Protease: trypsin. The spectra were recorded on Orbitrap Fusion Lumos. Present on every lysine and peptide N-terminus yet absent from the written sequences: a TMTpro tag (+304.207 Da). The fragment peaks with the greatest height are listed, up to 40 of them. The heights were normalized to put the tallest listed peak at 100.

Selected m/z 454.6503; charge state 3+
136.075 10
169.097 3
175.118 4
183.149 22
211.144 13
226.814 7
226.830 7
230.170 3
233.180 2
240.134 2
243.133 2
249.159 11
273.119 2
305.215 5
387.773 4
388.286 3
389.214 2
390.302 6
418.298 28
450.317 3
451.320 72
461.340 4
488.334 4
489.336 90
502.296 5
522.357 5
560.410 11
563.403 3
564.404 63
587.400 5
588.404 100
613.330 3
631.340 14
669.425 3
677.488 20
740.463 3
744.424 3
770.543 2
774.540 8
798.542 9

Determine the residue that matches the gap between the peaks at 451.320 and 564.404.
They sit 113.084 apart, and that matches leucine or isoleucine (L/I) (residue mass 113.084).

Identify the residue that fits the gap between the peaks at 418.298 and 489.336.
The residue mass of alanine (A) is 71.037, which matches the gap of 71.038.

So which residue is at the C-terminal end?
Lysine, K.

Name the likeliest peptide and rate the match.
LAVPLIK
Estimated probability: 0.99

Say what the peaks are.
y1 at 451.320, y2 at 564.404, y3 at 677.488, y4 at 774.540, y4 2+ at 387.773, b1 at 418.298, b2 at 489.336, b3 at 588.404, b5 at 798.542, a1 at 390.302, a2 at 461.340, a3 at 560.410, a5 at 770.543, PL-CO internal at 183.149, PL internal at 211.144, whole tag at 305.215

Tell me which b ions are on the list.
b1, b2, b3 and b5.

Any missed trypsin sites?
None.

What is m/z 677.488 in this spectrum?
mz=677.488; ion=y3; description=the last 3 residues (LIK), charge 1+

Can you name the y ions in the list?
y1, y2, y3 and y4.